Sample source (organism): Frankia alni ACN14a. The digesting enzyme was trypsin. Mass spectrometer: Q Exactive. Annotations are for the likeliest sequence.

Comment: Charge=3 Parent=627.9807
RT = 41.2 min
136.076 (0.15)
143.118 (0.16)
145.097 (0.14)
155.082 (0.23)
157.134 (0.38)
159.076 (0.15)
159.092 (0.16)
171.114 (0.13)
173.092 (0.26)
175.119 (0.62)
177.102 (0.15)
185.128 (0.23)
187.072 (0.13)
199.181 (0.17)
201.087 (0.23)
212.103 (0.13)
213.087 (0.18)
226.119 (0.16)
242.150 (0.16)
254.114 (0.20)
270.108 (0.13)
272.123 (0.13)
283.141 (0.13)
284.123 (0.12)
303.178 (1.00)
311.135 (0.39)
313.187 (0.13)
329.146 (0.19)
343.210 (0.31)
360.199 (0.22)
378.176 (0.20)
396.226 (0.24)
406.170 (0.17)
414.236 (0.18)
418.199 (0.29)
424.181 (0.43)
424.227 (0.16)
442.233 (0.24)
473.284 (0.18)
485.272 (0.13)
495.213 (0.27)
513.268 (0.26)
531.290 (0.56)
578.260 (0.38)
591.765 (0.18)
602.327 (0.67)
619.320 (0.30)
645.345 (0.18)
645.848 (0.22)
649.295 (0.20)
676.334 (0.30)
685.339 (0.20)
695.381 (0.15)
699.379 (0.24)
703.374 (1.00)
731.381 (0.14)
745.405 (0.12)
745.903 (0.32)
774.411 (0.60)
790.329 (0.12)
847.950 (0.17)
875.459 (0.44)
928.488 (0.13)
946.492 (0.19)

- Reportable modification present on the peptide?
  No modifications to list.

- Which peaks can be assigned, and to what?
  175.12 (y1 +R), 303.18 (y3 +GA), 531.29 (y5 +LD), 602.33 (y6 +A), 703.37 (y7 +T), 774.41 (y8 +A), 875.46 (y9 +T), 946.49 (y10 +A), 685.34 (y15(2+)), 201.09 (b2 +EA), 272.12 (b3 +A), 329.15 (b4 +G), 442.23 (b5 +L), 513.27 (b6 +A), 928.49 (y10-H2O), 676.33 (y15-H2O(2+)), 254.11 (b3-H2O), 311.14 (b4-H2O), 173.09 (a2), 414.24 (a5), 485.27 (a6), 143.12 (GL-CO internal), 155.08 (PG internal), 157.13 (LA-CO internal), 159.08 (DA-CO internal), 171.11 (GL internal), 185.13 (LA internal), 187.07 (DA internal), 212.10 (PGG internal), 213.09 (PD internal), 226.12 (APG internal), 242.15 (AGL internal), 270.11 (GPD internal), 283.14 (APGG internal), 284.12 (PDA internal), 313.19 (AAGL internal), 424.18 (PGGPD internal)

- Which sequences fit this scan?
  #1 EAAGLAPGGPDATATALDGAR	99%

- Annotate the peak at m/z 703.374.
  m/z 703.374 is assigned as y7, that is, the last 7 residues (TALDGAR), charge 1+.

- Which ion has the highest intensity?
  You are looking at y7 at m/z 703.374, which corresponds to the last 7 residues (TALDGAR), charge 1+.

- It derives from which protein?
  4-hydroxy-tetrahydrodipicolinate reductase (dapB, Q0RDT3), residues 143 to 163.